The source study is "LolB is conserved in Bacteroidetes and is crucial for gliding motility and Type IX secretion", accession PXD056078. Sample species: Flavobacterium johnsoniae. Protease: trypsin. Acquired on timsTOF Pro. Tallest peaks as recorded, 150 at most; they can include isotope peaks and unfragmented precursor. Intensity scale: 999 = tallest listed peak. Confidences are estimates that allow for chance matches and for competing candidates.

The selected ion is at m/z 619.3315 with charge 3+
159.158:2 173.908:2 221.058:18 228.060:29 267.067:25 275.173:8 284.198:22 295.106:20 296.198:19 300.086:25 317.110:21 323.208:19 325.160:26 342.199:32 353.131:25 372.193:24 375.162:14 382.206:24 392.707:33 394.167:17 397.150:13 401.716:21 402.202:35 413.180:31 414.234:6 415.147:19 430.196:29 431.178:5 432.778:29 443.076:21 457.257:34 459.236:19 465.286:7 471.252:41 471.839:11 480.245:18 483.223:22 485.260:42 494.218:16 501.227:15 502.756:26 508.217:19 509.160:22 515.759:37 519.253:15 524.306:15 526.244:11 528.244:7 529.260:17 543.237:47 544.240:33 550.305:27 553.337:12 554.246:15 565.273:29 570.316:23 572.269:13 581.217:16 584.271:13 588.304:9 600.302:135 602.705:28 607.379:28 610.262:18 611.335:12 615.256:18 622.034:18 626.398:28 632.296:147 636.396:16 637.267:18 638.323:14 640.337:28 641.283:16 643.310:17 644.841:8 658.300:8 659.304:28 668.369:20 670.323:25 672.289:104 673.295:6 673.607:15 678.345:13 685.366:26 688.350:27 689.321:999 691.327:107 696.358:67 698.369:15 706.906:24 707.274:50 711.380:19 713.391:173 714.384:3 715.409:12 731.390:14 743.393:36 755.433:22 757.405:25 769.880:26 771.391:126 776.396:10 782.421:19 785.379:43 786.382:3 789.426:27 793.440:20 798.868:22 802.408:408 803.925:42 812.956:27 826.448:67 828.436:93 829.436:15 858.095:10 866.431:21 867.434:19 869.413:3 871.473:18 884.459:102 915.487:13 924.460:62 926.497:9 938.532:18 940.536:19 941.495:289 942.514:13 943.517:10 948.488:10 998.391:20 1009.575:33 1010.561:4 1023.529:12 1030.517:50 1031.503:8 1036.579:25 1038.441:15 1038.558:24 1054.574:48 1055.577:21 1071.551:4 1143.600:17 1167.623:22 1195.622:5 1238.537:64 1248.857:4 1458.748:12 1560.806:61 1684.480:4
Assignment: AVLNSDILDIIGNENQK
ID confidence: 99%
Close rivals: none in contention
Calculated monoisotopic mass: 1854.9687 Da | Intensity explained: 52% | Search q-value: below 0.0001 | Protein: ADP-heptose:LPS heptosyltransferase (SAMN05444388_101900, A0A1M5HKM3) | Protein positions: 154-170
Assigned peaks:
ion	m/z
y2	275.173
b3	284.198
int NSD	317.110
y3-NH3	372.193
y7-H2O++	392.707
int VLNS	414.234
int LNSD	430.196
y4-NH3	501.227
y9++	515.759
b6	600.302
y5	632.296
y6-NH3	672.289
y6-NH3 M+1	673.295
y6	689.321
b7-NH3	696.358
b7	713.391
y7-NH3	785.379
y7-NH3 M+1	786.382
y7	802.408
y16-NH3++	884.459
y8	915.487
b9-NH3	924.460
b9	941.495
y9	1030.517
b10-H2O	1036.579
b10	1054.574
b10 M+1	1055.577
y10	1143.600
y13	1458.748